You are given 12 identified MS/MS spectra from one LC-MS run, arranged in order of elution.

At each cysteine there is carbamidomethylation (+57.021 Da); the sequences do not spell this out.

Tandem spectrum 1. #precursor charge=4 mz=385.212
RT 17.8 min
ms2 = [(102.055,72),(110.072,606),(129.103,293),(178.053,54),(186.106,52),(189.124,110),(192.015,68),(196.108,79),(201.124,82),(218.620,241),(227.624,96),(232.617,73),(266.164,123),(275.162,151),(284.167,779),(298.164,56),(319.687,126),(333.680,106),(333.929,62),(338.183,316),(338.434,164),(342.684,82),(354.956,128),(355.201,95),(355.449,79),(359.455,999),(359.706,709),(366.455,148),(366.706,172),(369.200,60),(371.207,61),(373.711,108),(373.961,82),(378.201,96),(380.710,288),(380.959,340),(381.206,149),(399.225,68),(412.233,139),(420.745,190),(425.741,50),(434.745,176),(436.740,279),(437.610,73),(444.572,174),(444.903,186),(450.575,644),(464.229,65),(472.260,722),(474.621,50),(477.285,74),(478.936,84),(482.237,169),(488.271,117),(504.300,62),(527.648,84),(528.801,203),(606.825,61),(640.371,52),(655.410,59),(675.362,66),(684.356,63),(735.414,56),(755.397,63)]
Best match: HKSEIAHRFKDLG
Confidence in the match: very high
Competing matches: none
PTMs: none
Matched intensity: 39%
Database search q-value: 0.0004
Residues the ladder does not order: H1-K2, S3-E4, R8-K10
Interpreted peaks:
y2: 189.12
y6: 735.41
y7^2: 436.74
y8^2: 472.26
y9^2: 528.80
b2: 266.16
b4: 482.24
b5^2: 298.16
b6^2: 333.68
b10^3: 412.23
b11^2: 675.36
b11^3: 450.58
b12^3: 488.27
b4-H2O: 464.23
b4-H2O^2: 232.62
p-H2O^4: 380.71
p-NH3^4: 380.96
imm E: 102.06
imm H: 110.07
p-NH3^4+i: 381.21

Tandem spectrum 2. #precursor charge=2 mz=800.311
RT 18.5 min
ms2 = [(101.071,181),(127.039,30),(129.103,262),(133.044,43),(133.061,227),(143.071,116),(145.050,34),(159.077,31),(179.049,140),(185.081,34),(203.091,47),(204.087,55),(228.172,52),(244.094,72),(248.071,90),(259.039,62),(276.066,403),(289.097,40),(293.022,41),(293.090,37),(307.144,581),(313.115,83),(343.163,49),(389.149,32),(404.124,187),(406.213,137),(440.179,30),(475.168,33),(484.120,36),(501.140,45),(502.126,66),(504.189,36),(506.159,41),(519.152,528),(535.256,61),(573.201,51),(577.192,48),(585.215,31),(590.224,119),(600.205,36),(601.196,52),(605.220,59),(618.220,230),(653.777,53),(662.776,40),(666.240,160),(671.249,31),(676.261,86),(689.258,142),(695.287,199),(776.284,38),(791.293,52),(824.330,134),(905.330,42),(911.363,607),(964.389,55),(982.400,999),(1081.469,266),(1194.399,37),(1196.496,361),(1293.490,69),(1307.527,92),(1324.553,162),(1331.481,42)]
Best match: DCQDVASECEVKC
Confidence in the match: very high
Competing matches: none
PTMs: only the fixed ones
Matched intensity: 79%
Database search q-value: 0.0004
Residues the ladder does not order: D1-C2
Interpreted peaks:
y1: 179.05
y2: 307.14
y3: 406.21
y4: 535.26
y5: 695.29
y6: 824.33
y7: 911.36
y8: 982.40
y9: 1081.47
y10: 1196.50
y11: 1324.55
y11^2: 662.78
b2: 276.07
b3: 404.12
b4: 519.15
b5: 618.22
b6: 689.26
b7: 776.28
b8: 905.33
b10: 1194.40
y8-H2O: 964.39
y11-NH3: 1307.53
y11-H2O^2: 653.78
b4-H2O: 501.14
b4-NH3: 502.13
b5-H2O: 600.21
b5-NH3: 601.20
b6-H2O: 671.25
a2: 248.07
a5: 590.22
int AS: 159.08
int VK: 228.17
int QD: 244.09
int CQ: 289.10
int QDV: 343.16
int CEV: 389.15
int SECE: 506.16
imm Q: 101.07
imm C(cam): 133.04

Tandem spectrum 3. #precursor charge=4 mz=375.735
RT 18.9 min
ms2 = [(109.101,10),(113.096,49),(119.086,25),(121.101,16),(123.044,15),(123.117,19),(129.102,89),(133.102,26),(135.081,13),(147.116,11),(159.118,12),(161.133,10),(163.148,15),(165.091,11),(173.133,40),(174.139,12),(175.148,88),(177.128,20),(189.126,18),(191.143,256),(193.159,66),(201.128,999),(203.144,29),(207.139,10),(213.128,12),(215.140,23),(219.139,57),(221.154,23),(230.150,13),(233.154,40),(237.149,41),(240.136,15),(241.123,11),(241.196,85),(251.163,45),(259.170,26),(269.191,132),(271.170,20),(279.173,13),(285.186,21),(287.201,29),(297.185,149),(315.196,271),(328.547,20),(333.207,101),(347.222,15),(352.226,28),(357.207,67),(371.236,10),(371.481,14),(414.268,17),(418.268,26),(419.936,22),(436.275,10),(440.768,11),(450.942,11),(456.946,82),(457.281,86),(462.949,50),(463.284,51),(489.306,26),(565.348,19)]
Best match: LEKAKAKELATKLG
Confidence in the match: high
Competing matches: none
PTMs: none
Matched intensity: 40%
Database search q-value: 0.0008
Residues the ladder does not order: A4-L9, T11-K12, L13-G14
Interpreted peaks:
y2: 189.13
y4: 418.27
y5: 489.31
y11^2: 565.35
y12^3: 419.94
y13^3: 462.95
b3: 371.24
y4-NH3^2: 201.13
y7-H2O^2: 357.21
y9-NH3^2: 457.28
b4-NH3^2: 213.13
b8-H2O^2: 440.77
a2: 215.14
p-NH3^4: 371.48
y13^3+i: 463.28

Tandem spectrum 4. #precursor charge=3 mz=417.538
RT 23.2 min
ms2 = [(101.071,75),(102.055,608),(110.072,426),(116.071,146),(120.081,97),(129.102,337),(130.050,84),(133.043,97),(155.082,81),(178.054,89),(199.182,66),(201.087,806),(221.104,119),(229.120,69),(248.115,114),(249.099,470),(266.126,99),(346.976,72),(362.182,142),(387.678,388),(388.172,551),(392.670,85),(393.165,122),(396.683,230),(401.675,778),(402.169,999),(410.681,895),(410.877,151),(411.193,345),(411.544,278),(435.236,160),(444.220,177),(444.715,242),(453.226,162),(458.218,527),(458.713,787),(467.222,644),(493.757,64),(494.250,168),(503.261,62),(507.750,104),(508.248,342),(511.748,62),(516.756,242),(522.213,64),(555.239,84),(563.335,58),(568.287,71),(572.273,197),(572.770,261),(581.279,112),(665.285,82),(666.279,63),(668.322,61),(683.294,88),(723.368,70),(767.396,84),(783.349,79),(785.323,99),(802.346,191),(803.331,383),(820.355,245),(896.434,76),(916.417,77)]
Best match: QHLCGSHLVEA
Confidence in the match: very high
Competing matches: none
PTMs: only the fixed ones
Matched intensity: 66%
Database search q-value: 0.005
Residues the ladder does not order: Q1-H2, L3-S6
Interpreted peaks:
b2: 266.13
b6: 683.29
b7: 820.36
b7^2: 410.68
b8^2: 467.22
b9^2: 516.76
b10^2: 581.28
y2-H2O: 201.09
b2-H2O: 248.12
b2-NH3: 249.10
b3-NH3: 362.18
b4-NH3: 522.21
b6-H2O: 665.29
b7-H2O: 802.35
b7-NH3: 803.33
b7-H2O^2: 401.68
b7-NH3^2: 402.17
b8-NH3: 916.42
b8-H2O^2: 458.22
b8-NH3^2: 458.71
b9-H2O^2: 507.75
b9-NH3^2: 508.25
b10-H2O^2: 572.27
b10-NH3^2: 572.77
a1: 101.07
int VE: 229.12
imm E: 102.06
imm H: 110.07
imm C(cam): 133.04

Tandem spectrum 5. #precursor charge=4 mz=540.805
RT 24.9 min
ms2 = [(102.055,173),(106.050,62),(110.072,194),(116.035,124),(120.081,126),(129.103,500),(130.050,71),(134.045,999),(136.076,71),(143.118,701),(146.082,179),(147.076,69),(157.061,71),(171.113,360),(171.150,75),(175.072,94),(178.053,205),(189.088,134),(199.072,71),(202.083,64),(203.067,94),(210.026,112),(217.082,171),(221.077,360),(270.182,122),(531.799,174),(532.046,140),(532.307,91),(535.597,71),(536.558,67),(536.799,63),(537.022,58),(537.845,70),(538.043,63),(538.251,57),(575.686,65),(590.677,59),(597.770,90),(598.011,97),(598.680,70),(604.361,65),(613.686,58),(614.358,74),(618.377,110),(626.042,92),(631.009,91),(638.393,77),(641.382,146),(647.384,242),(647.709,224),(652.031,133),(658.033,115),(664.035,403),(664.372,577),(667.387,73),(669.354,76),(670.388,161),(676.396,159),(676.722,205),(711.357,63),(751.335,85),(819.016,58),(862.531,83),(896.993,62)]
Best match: AVVVKKIETRDGKLVSESSD
Confidence in the match: high
Competing matches: none
PTMs: none
Matched intensity: 47%
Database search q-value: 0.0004
Residues the ladder does not order: A1-V2, V4-V15
Interpreted peaks:
y1: 134.05
y2: 221.08
y17^3: 631.01
y18^3: 664.04
b2: 171.11
b3: 270.18
b15^2: 819.02
b16^2: 862.53
b17^3: 618.38
b18^3: 647.38
b19^3: 676.40
y1-H2O: 116.04
y2-H2O: 203.07
a2: 143.12
imm E: 102.06
y18^3+i: 664.37

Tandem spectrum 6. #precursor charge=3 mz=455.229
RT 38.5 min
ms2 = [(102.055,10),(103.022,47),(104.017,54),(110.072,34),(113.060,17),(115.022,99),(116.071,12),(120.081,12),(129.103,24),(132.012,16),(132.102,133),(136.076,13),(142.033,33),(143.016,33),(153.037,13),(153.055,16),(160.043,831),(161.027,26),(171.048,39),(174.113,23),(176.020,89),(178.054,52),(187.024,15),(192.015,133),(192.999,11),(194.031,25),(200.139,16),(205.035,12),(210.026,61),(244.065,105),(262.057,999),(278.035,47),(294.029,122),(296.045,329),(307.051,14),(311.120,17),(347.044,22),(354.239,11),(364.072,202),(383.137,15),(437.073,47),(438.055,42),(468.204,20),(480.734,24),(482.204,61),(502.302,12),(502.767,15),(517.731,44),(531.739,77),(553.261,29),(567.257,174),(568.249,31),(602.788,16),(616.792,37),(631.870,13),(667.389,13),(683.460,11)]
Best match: [Acetyl]-MHKEEHEVAVL
Confidence in the match: high
Competing matches: none
PTMs: acetylation on the N-terminus
Matched intensity: 12%
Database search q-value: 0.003
Residues the ladder does not order: M1-H2, K3-E7
Interpreted peaks:
y1: 132.10
b2: 311.12
b7^2: 482.20
b8^2: 531.74
b9^2: 567.26
b10^2: 616.79
imm E: 102.06
imm H: 110.07

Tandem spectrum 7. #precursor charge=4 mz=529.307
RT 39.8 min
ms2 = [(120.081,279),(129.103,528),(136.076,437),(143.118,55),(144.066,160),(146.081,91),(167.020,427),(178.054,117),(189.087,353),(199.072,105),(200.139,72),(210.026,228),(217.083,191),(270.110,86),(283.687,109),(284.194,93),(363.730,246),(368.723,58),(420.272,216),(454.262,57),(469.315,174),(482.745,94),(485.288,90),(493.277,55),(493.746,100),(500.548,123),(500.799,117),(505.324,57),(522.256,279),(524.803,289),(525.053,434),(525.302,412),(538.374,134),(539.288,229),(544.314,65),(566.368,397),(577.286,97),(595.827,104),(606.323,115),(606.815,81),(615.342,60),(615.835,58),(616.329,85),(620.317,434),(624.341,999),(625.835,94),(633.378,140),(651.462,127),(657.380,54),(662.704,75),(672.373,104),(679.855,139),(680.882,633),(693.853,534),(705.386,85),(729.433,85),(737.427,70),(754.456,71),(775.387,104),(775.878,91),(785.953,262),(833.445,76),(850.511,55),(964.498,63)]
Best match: DTAKKPIIGILMQKCRNK
Confidence in the match: very high
Competing matches: none
PTMs: only the fixed ones
Matched intensity: 51%
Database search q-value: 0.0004
Residues the ladder does not order: A3-K5, C15-K18
Interpreted peaks:
y4: 577.29
y5: 705.39
y6: 833.45
y7: 964.50
y7^2: 482.75
y8^2: 539.29
y9^2: 595.83
y10^2: 624.34
y11^2: 680.88
y11^3: 454.26
y12^2: 737.43
y13^2: 785.95
y16^3: 633.38
y17^4: 500.55
b2: 217.08
b5: 544.31
b7: 754.46
y1-H2O: 129.10
y10-NH3^2: 615.84
y11-NH3^2: 672.37
b2-H2O: 199.07
b3-H2O: 270.11
b7-H2O^2: 368.72
b8-NH3: 850.51
a2: 189.09
p-H2O^4: 524.80
p-NH3^4: 525.05
int AK: 200.14
y17^4+i: 500.80
p-NH3^4+i: 525.30

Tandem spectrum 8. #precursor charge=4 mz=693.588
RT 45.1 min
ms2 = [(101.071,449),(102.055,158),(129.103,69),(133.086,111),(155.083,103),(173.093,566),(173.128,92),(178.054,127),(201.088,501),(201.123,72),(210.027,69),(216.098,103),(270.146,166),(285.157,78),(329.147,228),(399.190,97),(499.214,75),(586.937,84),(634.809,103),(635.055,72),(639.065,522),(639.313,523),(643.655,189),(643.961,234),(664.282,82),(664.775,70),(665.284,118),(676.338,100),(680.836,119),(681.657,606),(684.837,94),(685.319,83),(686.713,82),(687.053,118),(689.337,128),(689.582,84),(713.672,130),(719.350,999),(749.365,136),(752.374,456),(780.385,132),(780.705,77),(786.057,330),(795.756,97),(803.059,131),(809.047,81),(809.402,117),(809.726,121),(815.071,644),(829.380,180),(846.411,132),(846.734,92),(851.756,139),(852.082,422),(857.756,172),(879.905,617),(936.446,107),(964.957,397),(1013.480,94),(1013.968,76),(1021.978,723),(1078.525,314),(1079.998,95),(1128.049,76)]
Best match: AEQSTVINGITCHCINGRLSCPQR
Confidence in the match: very high
Competing matches: none
PTMs: only the fixed ones
Matched intensity: 63%
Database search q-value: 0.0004
Residues the ladder does not order: A1-E2, C14-R24
Interpreted peaks:
y11^2: 680.84
y12^2: 749.37
y13^2: 829.38
y14^2: 879.91
y14^3: 586.94
y15^2: 936.45
y16^2: 964.96
y17^2: 1021.98
y17^3: 681.66
y18^2: 1078.53
y18^3: 719.35
y19^2: 1128.05
y19^3: 752.37
y20^3: 786.06
y21^3: 815.07
y22^3: 857.76
b2: 201.09
b3: 329.15
b5-H2O: 499.21
a2: 173.09
p-NH3^4: 689.34
int TV-CO: 173.13
int TV: 201.12
int QS: 216.10
int ING: 285.16
imm Q: 101.07
imm E: 102.06
p-NH3^4+i: 689.58

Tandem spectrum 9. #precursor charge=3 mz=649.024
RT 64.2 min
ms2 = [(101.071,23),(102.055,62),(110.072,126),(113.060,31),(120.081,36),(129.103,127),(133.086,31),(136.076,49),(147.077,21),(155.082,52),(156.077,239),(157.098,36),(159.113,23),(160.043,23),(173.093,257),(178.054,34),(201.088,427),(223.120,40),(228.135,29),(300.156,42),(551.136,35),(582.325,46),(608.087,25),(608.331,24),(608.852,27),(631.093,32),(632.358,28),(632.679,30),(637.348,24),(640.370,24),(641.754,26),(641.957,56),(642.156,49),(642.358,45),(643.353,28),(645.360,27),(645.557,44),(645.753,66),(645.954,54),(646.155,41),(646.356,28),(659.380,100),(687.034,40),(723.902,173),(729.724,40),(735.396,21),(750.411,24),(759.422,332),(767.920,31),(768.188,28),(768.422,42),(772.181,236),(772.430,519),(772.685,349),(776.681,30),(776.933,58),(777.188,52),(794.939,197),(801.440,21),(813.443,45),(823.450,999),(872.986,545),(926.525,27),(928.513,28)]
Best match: AEVGAAETTLTELRRTVQ
Confidence in the match: high
Competing matches: none
PTMs: none
Matched intensity: 54%
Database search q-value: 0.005
Residues the ladder does not order: A1-E2, T9-V17
Interpreted peaks:
y1: 147.08
y10^2: 608.85
y11^2: 659.38
y12^2: 723.90
y13^2: 759.42
y14^2: 794.94
y15^2: 823.45
y16^2: 872.99
y16^3: 582.33
b2: 201.09
b3: 300.16
y2-H2O: 228.14
y13-H2O^2: 750.41
a2: 173.09
int VG-CO: 129.10
int VG: 157.10
imm Q: 101.07
imm E: 102.06

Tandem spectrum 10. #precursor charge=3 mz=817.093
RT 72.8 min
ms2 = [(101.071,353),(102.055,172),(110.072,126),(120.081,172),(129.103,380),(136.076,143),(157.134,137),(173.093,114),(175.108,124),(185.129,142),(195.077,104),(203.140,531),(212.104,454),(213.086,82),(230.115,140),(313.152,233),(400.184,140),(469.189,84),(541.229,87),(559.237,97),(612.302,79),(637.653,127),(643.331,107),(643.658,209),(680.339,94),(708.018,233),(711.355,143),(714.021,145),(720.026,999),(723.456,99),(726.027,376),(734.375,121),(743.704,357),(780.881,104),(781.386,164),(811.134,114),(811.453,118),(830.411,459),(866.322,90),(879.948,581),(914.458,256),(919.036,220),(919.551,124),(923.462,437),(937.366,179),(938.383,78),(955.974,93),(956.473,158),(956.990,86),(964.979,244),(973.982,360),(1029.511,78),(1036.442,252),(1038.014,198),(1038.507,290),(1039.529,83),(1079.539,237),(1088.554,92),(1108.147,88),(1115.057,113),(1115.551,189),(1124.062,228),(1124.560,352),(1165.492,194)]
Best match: DDKEACFAVEGPKLVVSTQTALA
Confidence in the match: high
Competing matches: none
PTMs: only the fixed ones
Matched intensity: 51%
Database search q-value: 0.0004
Residues the ladder does not order: D1-A5, C6-F7, G11-L14, L22-A23
Interpreted peaks:
y2: 203.14
b5: 559.24
b7: 866.32
b8: 937.37
b8^2: 469.19
b9: 1036.44
b10: 1165.49
b14^2: 780.88
b15^2: 830.41
b16^2: 879.95
b17^2: 923.46
b18^2: 973.98
b19^2: 1038.01
b20^2: 1088.55
b21^2: 1124.06
y2-H2O: 185.13
b5-H2O: 541.23
b17-H2O^2: 914.46
b18-H2O^2: 964.98
b19-NH3^2: 1029.51
b20-H2O^2: 1079.54
b21-H2O^2: 1115.06
b21-NH3^2: 1115.55
imm Q: 101.07
imm E: 102.06
imm F: 120.08
b14^2+i: 781.39
b19^2+i: 1038.51
b21^2+i: 1124.56

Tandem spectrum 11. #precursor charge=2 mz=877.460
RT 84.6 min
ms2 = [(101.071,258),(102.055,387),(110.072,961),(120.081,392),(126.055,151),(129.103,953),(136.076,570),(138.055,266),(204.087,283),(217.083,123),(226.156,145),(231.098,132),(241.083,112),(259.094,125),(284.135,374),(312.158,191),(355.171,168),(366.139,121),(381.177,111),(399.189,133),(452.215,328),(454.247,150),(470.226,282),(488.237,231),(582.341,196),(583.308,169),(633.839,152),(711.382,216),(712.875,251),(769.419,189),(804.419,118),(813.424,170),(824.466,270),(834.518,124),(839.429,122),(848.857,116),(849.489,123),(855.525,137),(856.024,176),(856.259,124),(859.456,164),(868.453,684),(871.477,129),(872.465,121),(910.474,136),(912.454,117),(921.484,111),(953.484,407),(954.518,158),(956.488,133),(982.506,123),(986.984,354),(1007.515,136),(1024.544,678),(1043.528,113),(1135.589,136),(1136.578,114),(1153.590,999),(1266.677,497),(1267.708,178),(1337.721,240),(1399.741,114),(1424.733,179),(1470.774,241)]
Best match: ESLSAIEAELEKVAHQ
Confidence in the match: very high
Competing matches: none
PTMs: none
Matched intensity: 56%
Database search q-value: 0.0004
Residues the ladder does not order: E1-S2, A8-E9
Interpreted peaks:
y2: 284.14
y3: 355.17
y4: 454.25
y5: 582.34
y6: 711.38
y7: 824.47
y9: 1024.54
y10: 1153.59
y11: 1266.68
y11^2: 633.84
y12: 1337.72
y13: 1424.73
y13^2: 712.88
y14^2: 769.42
b2: 217.08
b5: 488.24
b10: 1043.53
b13: 1399.74
b14: 1470.77
b15^2: 804.42
y9-NH3: 1007.52
y10-H2O: 1135.59
y10-NH3: 1136.58
b3-H2O: 312.16
b4-H2O: 399.19
b5-H2O: 470.23
b6-H2O: 583.31
a1: 102.06
p-H2O^2: 868.45
imm Q: 101.07
imm H: 110.07

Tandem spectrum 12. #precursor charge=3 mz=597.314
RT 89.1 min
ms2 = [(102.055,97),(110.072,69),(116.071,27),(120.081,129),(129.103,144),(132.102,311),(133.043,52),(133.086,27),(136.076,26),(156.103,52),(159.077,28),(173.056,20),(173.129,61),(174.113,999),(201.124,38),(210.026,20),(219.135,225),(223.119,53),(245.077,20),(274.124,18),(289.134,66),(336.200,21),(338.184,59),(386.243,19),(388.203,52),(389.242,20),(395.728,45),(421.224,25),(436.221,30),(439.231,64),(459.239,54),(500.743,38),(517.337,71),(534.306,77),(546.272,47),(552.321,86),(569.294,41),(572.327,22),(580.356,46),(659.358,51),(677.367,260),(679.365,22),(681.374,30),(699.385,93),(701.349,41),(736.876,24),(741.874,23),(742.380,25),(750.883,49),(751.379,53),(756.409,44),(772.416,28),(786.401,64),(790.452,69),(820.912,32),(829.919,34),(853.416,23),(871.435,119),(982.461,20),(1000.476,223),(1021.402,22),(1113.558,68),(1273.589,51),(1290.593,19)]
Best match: SLHTLFGDELCKVASL
Confidence in the match: very high
Competing matches: none
PTMs: only the fixed ones
Matched intensity: 67%
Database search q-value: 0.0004
Residues the ladder does not order: S1-L2
Interpreted peaks:
y1: 132.10
y2: 219.14
y4: 389.24
y5: 517.34
y6: 677.37
y7: 790.45
y7^2: 395.73
y10^2: 546.27
b2: 201.12
b3: 338.18
b4: 439.23
b5: 552.32
b6: 699.39
b7: 756.41
b8: 871.44
b8^2: 436.22
b9: 1000.48
b9^2: 500.74
b10: 1113.56
b11: 1273.59
b12^2: 701.35
b13^2: 750.88
b14^2: 786.40
b15^2: 829.92
y6-H2O: 659.36
b4-H2O: 421.22
b5-H2O: 534.31
b6-H2O: 681.37
b8-H2O: 853.42
b9-H2O: 982.46
b13-H2O^2: 741.87
b15-H2O^2: 820.91
a2: 173.13
int AS: 159.08
int GD: 173.06
int DE: 245.08
int LC: 274.12
int CK: 289.13
int KVAS: 386.24
int CKV: 388.20
int CKVA: 459.24
imm E: 102.06
imm H: 110.07
imm F: 120.08
imm C(cam): 133.04
b13-H2O^2+i: 742.38
b13^2+i: 751.38

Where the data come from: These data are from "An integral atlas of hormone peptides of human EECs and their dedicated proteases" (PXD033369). Source organism: Homo sapiens. Sample conditions: genotype: wild type. Protease digestion: not performed. Recorded on Orbitrap Exploris 480.